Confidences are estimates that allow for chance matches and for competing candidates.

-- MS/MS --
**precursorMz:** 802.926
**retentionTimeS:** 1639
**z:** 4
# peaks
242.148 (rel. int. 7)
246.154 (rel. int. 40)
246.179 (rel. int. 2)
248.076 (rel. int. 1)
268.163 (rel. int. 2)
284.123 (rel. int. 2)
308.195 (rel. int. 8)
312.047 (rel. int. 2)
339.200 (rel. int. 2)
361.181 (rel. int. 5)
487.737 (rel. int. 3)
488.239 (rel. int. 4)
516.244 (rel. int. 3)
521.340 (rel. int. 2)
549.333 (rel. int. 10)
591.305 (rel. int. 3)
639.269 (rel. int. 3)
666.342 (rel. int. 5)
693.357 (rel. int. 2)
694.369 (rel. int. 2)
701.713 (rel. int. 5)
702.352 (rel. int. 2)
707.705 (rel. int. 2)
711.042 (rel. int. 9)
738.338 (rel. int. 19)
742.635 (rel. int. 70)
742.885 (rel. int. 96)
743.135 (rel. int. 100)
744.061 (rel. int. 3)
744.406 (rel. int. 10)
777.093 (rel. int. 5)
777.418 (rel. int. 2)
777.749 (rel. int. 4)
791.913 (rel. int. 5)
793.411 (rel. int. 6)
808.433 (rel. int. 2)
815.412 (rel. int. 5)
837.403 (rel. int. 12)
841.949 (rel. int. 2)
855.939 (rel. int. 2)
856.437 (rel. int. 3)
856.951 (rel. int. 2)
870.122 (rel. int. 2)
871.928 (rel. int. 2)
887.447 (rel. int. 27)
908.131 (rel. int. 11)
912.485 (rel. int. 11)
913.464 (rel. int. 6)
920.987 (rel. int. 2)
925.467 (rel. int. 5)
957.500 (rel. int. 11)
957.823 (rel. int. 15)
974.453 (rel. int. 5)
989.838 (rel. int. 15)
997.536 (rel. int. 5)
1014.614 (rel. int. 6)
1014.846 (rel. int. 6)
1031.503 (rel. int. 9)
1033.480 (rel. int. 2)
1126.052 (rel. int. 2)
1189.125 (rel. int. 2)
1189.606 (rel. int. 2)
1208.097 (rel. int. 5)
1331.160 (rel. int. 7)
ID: LGAPPLPADAGEPVRGPIDGAILGHVVYDDAR (prob. 90%)
Molecular formula: C143H226N40O44
Calculated mass: 3207.6677 Da
Intensity explained: 73%
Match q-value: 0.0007
Protein: aldehyde dehydrogenase (NAD(+)) (CCNA_01274, A0A0H3C7Q9)
Protein's organism: Caulobacter vibrioides
Peak identities: [(242.148, "b3"), (246.154, "y2"), (268.163, "int(GPI)"), (284.123, "int(PAD)"), (308.195, "int(PPL)"), (339.200, "b4"), (361.181, "y3"), (487.737, "y8^2"), (516.244, "y9^2"), (521.340, "a6"), (549.333, "b6"), (591.305, "int(PPLPAD)"), (639.269, "y5"), (693.357, "y13^2"), (738.338, "y6"), (742.635, "y29^4"), (742.885, "y29^4 iso1"), (743.135, "y29^4 iso2"), (837.403, "y7"), (855.939, "y16^2"), (856.437, "y16^2 iso1"), (887.447, "y26^3"), (912.485, "b19^2"), (957.500, "y28^3"), (974.453, "y8"), (989.838, "y29^3")]

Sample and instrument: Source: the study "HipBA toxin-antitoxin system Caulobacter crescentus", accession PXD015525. The biological source of the sample is Caulobacter vibrioides NA1000. Experimental condition: strain: NA1000; material: cells; genotype: wild type; time: exponential phase; medium: PYE; extract: SCX fraction, IMAC phosphopeptide enrichment. The digest was prepared with trypsin. Acquired on Q Exactive with HCD.